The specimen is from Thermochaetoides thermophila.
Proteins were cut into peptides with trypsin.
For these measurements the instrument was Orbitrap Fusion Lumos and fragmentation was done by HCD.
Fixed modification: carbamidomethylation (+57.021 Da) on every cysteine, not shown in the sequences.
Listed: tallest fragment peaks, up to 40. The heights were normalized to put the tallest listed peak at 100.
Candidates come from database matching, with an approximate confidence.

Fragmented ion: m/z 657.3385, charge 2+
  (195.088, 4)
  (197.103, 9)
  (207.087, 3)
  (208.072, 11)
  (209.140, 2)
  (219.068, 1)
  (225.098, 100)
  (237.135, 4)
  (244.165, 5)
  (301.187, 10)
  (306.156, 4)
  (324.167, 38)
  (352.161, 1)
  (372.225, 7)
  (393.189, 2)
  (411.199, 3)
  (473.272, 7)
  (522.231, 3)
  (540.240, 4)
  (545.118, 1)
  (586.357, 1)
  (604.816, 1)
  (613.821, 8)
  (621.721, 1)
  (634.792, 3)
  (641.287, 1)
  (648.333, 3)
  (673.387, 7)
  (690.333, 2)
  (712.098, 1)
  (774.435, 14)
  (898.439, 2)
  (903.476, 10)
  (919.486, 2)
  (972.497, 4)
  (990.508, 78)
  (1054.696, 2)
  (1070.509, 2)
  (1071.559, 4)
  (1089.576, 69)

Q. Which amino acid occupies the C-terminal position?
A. Lysine (K).

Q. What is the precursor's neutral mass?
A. 1312.662 Da [(m/z − 1.00728) × 2].

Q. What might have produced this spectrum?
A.
  SHVSETSLTAGPK: 99%

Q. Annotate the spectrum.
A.
y(2): 244.165
y(3): 301.187
y(4): 372.225
y(5): 473.272
y(6): 586.357
y(7): 673.387
y(8): 774.435
y(9): 903.476
y(10): 990.508
y(11): 1089.576
y(12)^2: 613.821
b(2): 225.098
b(3): 324.167
b(4): 411.199
b(5): 540.240
b(6): 641.287
b(11): 1070.509
y(10)-H2O: 972.497
y(11)-H2O: 1071.559
y(12)-H2O^2: 604.816
b(2)-H2O: 207.087
b(3)-H2O: 306.156
b(4)-H2O: 393.189
b(5)-H2O: 522.231
a(2): 197.103
p-H2O^2: 648.333
internal HV-CO: 209.140
internal HV: 237.135

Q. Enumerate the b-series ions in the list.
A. b2, b3, b4, b5, b6 and b11.

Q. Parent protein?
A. Uncharacterized protein (CTHT_0054260, G0SBP0, Chaetomium thermophilum), residues 1291 to 1303.

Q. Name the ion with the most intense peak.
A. The peak at m/z 225.098 is assigned to b(2), which represents the first 2 residues (SH), charge 1+.